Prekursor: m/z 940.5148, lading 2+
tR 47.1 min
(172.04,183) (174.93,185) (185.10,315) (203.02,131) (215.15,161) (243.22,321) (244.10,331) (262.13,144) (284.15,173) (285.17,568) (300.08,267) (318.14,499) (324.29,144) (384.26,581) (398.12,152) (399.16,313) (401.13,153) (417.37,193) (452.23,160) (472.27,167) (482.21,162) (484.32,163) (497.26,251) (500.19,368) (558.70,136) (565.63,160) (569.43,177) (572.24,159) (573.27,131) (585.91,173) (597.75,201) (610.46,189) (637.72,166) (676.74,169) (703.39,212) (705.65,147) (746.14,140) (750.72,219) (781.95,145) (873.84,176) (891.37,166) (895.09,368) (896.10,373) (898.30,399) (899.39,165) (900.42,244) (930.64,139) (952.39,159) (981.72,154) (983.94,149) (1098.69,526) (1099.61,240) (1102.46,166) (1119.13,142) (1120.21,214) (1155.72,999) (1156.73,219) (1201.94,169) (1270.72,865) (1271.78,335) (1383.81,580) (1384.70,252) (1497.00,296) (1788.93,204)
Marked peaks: 417.37: y3 +LER, 703.39: y6 +SAQ, 1098.69: y10, 1155.72: y11 +G, 1270.72: y12 +D, 1383.81: y13 +L, 1497.00: y14 +I, 172.04: b2 +GN, 285.17: b3 +I, 384.26: b4 +V, 497.26: b5 +I, 610.46: b6 +L, 569.43: y11-H2O²⁺, 1099.61: y10 iso1, 1156.73: y11 iso1, 1271.78: y12 iso1, 1384.70: y13 iso1
Candidate peptides:
1. GNIVILDGPLGQSAQLER (prob. 99%)
Chemical formula: C81H138N24O27
Calculated monoisotopic mass: 1879.0163 Da
Explained intensity: 41%
Cleavages seen: 9 of 17
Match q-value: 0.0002
From protein: Periplasmic binding protein/LacI transcriptional regulator (Ccel_1642, B8I2K0)
Measured neutral mass: 1879.015 Da
Order not shown by the fragments: G1-N2, P9-Q12, S13-Q15, L16-R18

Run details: Experimental condition: organism: Ruminiclostridium cellulolyticum + Desulfovibrio vulgaris + Methanospirillum hungatei + Methanosaeta concilii; strain: H10 + Hildenborough + JF-1 + GP6; material: cells (quad-culture cell pellet); medium: modified VM medium with 10 g/L cellulose. Digestion enzyme: trypsin. Instrument and fragmentation method: LTQ Orbitrap Elite, HCD. Expect fragment mass errors of up to 0.5 m/z.